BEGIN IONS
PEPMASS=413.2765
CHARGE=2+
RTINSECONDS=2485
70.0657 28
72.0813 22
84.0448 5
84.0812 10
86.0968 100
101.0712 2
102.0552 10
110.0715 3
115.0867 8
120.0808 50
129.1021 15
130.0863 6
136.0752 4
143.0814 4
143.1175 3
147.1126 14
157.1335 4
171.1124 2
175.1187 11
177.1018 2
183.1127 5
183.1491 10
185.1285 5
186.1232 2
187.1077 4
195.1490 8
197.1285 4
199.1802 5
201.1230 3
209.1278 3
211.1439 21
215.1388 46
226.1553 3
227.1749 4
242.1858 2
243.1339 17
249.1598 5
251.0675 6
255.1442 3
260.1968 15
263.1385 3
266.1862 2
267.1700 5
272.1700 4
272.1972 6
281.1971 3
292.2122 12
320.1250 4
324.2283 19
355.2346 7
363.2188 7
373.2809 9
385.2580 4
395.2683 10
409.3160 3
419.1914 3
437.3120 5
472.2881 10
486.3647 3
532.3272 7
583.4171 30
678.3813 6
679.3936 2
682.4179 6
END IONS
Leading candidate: LEPLILK
Confidence: 25%
Not ruled out: IEPILLK [25%]; LEPILLK [25%]; LEPLLLK [25%]
Leucine and isoleucine cannot be told apart here.
Neutral mass: 824.538 Da
Peak assignments for the first candidate: 86.0968 [Imm-L/I]; 215.1388 [a2]; 583.4171 [y5]; 70.0657 [Imm-P]; 211.1439 [int. PL]; 324.2283 [int. PLI]; 243.1339 [b2]; 260.1968 [y2]; 129.1021 [y1-18]; 147.1126 [y1]; 292.2122 [y5(2+)]; 84.0812 [Imm-K-17]; 102.0552 [Imm-E]; 183.1491 [int. PL-28]; 373.2809 [y3]; 130.0863 [y1-17]; 84.0448 [Imm-E-18]; 199.1802 [int. LI-28]; 437.3120 [int. PLIL]; 227.1749 [int. LI]; 486.3647 [y4]; 242.1858 [y2-18]

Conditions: The sample comes from Homo sapiens. Recorded for this sample: strain: HSkMC; material: skeletal muscle cells; genotype: overexpression of Flag-tagged cFeimin; treatment: adenoviral infection; bait Flag-cFeimin; time: 48 h differentiation; extract: anti-Flag (DYKDDDK) agarose pull-down; fraction: gel region 75-150 kDa. For digestion, trypsin was used. Instrument: Orbitrap Fusion (fragmentation by HCD).